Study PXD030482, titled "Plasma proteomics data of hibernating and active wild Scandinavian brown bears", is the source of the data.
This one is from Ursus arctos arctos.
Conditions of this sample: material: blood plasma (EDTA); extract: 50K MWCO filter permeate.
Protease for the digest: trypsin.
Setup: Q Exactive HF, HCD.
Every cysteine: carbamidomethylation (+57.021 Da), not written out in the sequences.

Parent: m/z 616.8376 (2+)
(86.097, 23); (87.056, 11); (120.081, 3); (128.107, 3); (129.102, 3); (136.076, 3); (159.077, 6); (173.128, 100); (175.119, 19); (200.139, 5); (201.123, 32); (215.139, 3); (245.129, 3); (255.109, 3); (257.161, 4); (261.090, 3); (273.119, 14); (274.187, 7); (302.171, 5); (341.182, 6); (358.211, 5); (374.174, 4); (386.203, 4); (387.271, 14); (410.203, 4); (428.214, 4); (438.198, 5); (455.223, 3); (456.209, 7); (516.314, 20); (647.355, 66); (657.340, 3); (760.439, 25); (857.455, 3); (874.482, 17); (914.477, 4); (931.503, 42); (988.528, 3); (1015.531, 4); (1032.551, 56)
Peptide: SLTGNIMEIVR
Estimated confidence: 99%
Formula: C52H93N15O17S | Calculated monoisotopic mass: 1231.6595 Da | Error: +1.0 ppm | Backbone bonds with an ion: 9 of 10 | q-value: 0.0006 | Specificity: one end was not made by the enzyme
Ion assignments:
86.097: imm(L/I)
87.056: imm(N)
159.077: internal TG
173.128: a_2
175.119: y_1
201.123: b_2
215.139: internal LT
255.109: internal TGN-H2O
257.161: y_2-NH3
261.090: internal ME
273.119: internal TGN
274.187: y_2
302.171: b_3
341.182: b_4-H2O
374.174: internal IME
386.203: internal LTGN
387.271: y_3
455.223: b_5-H2O
456.209: b_5-NH3
516.314: y_4
647.355: y_5
760.439: y_6
857.455: y_7-NH3
874.482: y_7
914.477: y_8-NH3
931.503: y_8
1015.531: y_9-NH3
1032.551: y_9